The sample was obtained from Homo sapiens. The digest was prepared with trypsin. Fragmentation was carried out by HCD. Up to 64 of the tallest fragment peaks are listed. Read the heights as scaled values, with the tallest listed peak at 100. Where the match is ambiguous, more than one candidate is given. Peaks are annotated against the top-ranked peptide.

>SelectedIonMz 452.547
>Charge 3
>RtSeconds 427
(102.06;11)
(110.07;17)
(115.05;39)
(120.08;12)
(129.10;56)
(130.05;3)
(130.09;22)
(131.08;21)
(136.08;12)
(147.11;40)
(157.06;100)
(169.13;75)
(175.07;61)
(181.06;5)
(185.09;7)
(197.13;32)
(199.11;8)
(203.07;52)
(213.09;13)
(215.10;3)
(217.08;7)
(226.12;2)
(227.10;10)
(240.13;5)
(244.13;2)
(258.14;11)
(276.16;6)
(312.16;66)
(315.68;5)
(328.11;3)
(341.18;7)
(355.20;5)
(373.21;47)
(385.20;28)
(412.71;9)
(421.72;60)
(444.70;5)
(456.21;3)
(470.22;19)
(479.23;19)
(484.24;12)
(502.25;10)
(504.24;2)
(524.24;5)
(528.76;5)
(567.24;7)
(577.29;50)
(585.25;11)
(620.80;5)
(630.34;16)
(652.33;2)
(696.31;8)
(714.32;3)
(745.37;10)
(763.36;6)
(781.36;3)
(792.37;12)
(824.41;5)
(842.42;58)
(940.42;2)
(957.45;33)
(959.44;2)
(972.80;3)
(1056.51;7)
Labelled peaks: {"y1": 147.11, "y2": 276.16, "y3": 373.21, "y4": 502.25, "y5": 630.34, "y5^2": 315.68, "y6": 745.37, "y7": 842.42, "y7^2": 421.72, "y8": 957.45, "y8^2": 479.23, "y9": 1056.51, "y9^2": 528.76, "y10^2": 577.29, "y10^3": 385.20, "b2": 203.07, "y1-H2O": 129.10, "y1-NH3": 130.09, "y2-H2O": 258.14, "y3-H2O": 355.20, "y4-H2O": 484.24, "y7-H2O": 824.41, "y7-H2O^2": 412.71, "y8-NH3": 940.42, "y8-H2O^2": 470.22, "a2": 175.07, "int(PV-CO)": 169.13, "int(DP-CO)": 185.09, "int(PV)": 197.13, "int(EP-CO)": 199.11, "int(DP)": 213.09, "int(VD)": 215.10, "int(EP)": 227.10, "int(DK)": 244.13, "int(DPV)": 312.16, "int(DPD)": 328.11, "int(PDK)": 341.18, "int(DPDK)": 456.21, "int(PVDPD)": 524.24, "int(PVDPDK)": 652.33, "Imm-E": 102.06}
Sequence: SDPVDPDKEPEK - probable, 90%
Chemical formula: C57H90N14O24
Monoisotopic mass: 1354.6252 Da
Intensity explained: 75%
Organism: Homo sapiens